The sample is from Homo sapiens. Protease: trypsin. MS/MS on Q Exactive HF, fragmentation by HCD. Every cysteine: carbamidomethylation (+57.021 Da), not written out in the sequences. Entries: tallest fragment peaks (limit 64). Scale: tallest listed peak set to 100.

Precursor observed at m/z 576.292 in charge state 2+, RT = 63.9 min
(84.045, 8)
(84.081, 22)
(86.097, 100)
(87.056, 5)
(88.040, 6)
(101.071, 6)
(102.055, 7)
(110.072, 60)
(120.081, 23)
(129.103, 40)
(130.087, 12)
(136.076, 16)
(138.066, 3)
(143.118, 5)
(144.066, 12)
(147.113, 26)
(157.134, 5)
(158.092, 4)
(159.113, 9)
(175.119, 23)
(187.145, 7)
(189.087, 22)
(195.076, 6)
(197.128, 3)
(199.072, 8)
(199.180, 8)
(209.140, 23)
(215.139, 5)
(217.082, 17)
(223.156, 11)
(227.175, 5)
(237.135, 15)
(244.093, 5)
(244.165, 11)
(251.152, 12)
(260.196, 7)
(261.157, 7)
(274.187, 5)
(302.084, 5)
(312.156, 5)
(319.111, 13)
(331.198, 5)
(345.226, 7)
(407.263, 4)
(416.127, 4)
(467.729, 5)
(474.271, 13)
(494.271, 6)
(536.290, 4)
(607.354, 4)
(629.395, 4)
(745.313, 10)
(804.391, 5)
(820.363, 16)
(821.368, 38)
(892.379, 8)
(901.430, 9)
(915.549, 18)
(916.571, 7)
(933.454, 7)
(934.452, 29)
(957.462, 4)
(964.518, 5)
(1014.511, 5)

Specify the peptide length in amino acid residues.
A total of 9 residues.

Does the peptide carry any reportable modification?
No modification to report.

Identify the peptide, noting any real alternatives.
HLDSYEFLK [99%]

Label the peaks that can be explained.
147.113  y(1)
260.196  y(2)
407.263  y(3)
901.430  y(7)
1014.511  y(8)
251.152  b(2)
745.313  b(6)
892.379  b(7)
129.103  y(1)-H2O
130.087  y(1)-NH3
223.156  a(2)
84.045  imm(E-H2O)
84.081  imm(K-NH3)
86.097  imm(L/I)
88.040  imm(D)
102.055  imm(E)
110.072  imm(H)
120.081  imm(F)
136.076  imm(Y)

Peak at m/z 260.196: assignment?
The signal at m/z 260.196 is annotated y(2): the last 2 residues (LK), charge 1+.

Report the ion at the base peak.
mz=86.097; ion=imm(L/I); description=the immonium ion of leucine or isoleucine

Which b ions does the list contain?
b2, b6 and b7.

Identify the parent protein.
Centromere protein R (ITGB3BP, Q13352), residues 165 to 173.